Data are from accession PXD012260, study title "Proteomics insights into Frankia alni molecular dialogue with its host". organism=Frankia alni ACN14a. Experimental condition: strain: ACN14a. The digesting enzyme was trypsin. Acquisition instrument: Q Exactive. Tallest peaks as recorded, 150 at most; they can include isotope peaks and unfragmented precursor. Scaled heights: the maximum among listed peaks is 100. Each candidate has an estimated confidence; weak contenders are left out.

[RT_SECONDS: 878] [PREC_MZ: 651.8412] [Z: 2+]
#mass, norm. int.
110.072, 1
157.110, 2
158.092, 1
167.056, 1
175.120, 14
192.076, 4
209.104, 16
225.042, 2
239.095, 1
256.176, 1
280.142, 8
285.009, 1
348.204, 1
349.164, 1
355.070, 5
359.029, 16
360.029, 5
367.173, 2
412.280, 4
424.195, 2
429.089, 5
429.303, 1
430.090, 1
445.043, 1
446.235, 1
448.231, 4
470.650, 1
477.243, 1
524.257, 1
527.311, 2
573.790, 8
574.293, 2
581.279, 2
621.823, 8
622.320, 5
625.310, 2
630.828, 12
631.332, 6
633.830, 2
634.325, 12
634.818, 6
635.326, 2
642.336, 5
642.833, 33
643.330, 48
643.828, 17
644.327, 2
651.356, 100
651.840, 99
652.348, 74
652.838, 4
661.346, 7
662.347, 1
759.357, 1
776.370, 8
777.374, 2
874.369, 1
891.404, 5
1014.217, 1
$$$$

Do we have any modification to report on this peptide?
No, none.

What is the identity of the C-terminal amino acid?
The residue is arginine (R).

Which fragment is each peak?
y1-H2O at 157.110, y1-NH3 at 158.092, y1 at 175.120, b2 at 256.176, b3 at 412.280, y9^2+ at 524.257, b4 at 527.311, b5-NH3 at 625.310, b5 at 642.336, precursor-H2O^2+ at 642.833, precursor-NH3^2+ at 643.330, precursor-NH3^2+ M+1 at 643.828, precursor-NH3^2+ M+2 at 644.327, precursor^2+ at 651.840, y6 at 661.346, y6 M+1 at 662.347, y7-NH3 at 759.357, y7 at 776.370, y7 M+1 at 777.374, y8-NH3 at 874.369, y8 at 891.404

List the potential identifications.
VRRDDLMGNAR (confidence 0.98)

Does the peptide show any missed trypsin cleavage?
Missed after R2 and R3; count 2.

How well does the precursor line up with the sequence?
The m/z calculates to 651.8384, so the error is +4.3 ppm.